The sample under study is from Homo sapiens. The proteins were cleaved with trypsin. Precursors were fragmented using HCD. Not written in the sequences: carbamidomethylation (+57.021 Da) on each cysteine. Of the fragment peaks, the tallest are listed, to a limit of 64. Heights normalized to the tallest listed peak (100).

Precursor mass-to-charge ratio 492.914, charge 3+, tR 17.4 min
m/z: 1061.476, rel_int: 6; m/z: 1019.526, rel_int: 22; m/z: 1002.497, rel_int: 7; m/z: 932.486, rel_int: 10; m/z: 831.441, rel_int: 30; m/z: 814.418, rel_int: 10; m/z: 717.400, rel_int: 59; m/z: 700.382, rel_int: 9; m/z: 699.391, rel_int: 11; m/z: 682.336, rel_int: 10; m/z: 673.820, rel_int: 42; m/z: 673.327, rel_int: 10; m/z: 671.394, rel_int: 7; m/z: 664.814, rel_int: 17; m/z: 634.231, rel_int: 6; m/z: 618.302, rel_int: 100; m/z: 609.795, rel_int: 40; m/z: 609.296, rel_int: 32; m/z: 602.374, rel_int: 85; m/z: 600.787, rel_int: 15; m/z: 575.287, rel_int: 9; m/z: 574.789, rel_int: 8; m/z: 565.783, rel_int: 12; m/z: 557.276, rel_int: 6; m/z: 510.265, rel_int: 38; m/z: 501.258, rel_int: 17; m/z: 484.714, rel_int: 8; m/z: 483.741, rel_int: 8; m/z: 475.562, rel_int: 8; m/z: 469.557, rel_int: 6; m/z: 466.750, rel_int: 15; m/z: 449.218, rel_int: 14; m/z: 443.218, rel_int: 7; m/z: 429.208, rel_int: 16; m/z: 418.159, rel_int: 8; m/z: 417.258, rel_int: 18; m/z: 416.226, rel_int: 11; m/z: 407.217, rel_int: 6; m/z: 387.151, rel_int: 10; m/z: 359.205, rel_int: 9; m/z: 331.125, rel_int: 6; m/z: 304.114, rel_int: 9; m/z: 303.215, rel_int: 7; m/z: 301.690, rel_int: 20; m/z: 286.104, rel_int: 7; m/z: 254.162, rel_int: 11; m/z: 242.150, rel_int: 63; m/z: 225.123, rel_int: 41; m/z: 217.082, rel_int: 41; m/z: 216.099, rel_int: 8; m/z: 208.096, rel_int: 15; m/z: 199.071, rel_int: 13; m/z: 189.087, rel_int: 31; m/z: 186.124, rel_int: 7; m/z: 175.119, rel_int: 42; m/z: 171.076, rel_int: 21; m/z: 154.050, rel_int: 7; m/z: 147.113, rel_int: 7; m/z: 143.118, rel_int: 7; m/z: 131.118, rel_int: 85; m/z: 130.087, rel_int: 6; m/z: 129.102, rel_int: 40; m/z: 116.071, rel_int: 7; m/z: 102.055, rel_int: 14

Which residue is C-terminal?
Arginine, symbol R.

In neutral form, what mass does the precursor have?
1475.720 Da, the result of (m/z minus 1.00728) times 3.

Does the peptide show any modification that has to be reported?
Yes, report deamidation on N8.

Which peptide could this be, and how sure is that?
LQSESTNN(deam)GKNKR
Chance of being right: 0.99
Next best: -

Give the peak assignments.
102.06,immonium E
171.08,internal-ST-H2O
175.12,y1
186.12,internal-GK
189.09,internal-ST
199.07,internal-SE-H2O
216.10,internal-QS
217.08,internal-SE
225.12,b2-NH3
242.15,b2
286.10,internal-SES-H2O
301.69,y5 2+
303.22,y2
304.11,internal-SES
331.13,internal-TNN(deam)
359.21,y6 2+
416.23,y7 2+
417.26,y3
418.16,internal-STNN(deam)
466.75,y8 2+
501.26,y9-H2O 2+
510.27,y9 2+
565.78,y10-H2O 2+
574.79,y10 2+
575.29,y10 2+ isotope
602.37,y5
609.30,y11-H2O 2+
609.80,y11-NH3 2+
618.30,y11 2+
673.33,y12-H2O 2+
673.82,y12-NH3 2+
682.34,y12 2+
700.38,y6-NH3
717.40,y6
814.42,y7-NH3
831.44,y7
932.49,y8
1002.50,y9-NH3
1019.53,y9